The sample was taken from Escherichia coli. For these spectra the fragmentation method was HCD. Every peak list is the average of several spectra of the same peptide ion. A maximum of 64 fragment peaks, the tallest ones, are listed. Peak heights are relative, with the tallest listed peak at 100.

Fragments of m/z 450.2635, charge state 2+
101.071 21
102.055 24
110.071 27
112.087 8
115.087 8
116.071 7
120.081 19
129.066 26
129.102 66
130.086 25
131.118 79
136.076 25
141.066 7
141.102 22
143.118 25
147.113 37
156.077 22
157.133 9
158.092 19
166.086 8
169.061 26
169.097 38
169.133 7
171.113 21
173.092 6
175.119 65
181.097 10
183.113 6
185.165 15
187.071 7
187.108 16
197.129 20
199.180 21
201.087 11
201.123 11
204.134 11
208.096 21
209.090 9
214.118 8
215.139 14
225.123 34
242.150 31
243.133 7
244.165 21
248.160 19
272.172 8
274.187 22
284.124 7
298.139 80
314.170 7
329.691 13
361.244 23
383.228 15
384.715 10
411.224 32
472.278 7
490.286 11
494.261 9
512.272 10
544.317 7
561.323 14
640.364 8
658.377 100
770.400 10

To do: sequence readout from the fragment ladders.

For the precursor at m/z 450.2635 in charge state 2+, the neutral mass is 898.512 Da.

We read the y series from the C-terminus, starting from water plus a proton (19.018):
y1 147.113: +128.095 = K
y2 248.160: +101.047 = T
y3 361.244: +113.084 = L/I
y4 490.286: +129.042 = E
y5 561.323: +71.037 = A
y6 658.377: +97.054 = P
Last y ion to MH+: 241.14 = maybe L/I + Q; order not shown

What the steps support is <gap 241.14>PAELTK; they leave the rest open. Each L may be isoleucine.

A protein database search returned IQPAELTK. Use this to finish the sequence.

IQ weighs 241.143, for the gap of 241.14.
The peptide's calculated mass is 898.512 Da.

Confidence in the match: 99%
Fragment matches: y1 (147.113); y2 (248.160); y3 (361.244); y4 (490.286); y5 (561.323); y6 (658.377); y6^2 (329.691); b2 (242.150); y1-18 (129.102); y1-17 (130.086); y4-18 (472.278); y6-18 (640.364); y7-18^2 (384.715); b2-17 (225.123); int PAE (298.139); int AEL (314.170); int PAEL (411.224); int PAELT (512.272); imm(Q) (101.071); imm(E) (102.055)